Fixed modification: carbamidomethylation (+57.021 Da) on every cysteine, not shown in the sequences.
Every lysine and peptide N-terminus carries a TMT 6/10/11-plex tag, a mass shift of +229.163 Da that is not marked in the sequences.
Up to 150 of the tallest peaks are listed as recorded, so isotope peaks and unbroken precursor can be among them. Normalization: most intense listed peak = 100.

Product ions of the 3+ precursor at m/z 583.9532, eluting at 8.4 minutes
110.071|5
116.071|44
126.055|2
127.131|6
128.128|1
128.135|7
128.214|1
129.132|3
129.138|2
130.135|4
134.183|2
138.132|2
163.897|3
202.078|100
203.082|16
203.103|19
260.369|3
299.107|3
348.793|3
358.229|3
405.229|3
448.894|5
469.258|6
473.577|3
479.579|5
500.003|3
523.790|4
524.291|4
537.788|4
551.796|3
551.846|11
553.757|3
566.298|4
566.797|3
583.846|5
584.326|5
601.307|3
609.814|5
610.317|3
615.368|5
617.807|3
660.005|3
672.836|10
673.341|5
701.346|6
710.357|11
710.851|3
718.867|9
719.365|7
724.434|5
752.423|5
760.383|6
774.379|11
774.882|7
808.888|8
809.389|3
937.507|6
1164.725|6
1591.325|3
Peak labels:
ion	m/z
y1	116.07
y2	203.10
b1	358.23
b4	615.37
b5	752.42
b6(2+)	405.23
b7	937.51
b7(2+)	469.26
b8(2+)	537.79
b9(2+)	566.30
b10(2+)	609.81
b13(2+)	710.36
b14(2+)	774.38
b12-H2O(2+)	672.84
b13-H2O(2+)	701.35
b15-H2O(2+)	808.89
a5	724.43
imm. H	110.07
reporter	127.13
reporter	128.13
reporter	128.14
reporter	129.13
reporter	129.14
reporter	130.14
b9(2+) 13C	566.80
b10(2+) 13C	610.32
b12-H2O(2+) 13C	673.34
b14(2+) 13C	774.88
b15-H2O(2+) 13C	809.39
Peptide candidates:
- QSLGHGQHGSGSGQSP, probability 99%
Modified residues: only the fixed ones
Elemental formula: C68[13C]4H113N24[15N]O26
Precursor mass error: -0.9 ppm
Intensity explained: 48%
Bond coverage: 11 of 15
Protein: Hornerin (HRNR, Q86YZ3)
Neutral mass: 1748.838 Da
Stretches of unproven order: S2-G4, G11-G13

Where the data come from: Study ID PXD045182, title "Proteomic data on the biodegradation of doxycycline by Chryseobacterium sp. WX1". Material from Chryseobacterium sp. P567 was analysed. Recorded for this sample: strain: WX1; material: cells; time: 24 h; medium: doxycycline degradation medium. Protease used: trypsin. Mass spectrometer Orbitrap Exploris 480, fragmentation HCD.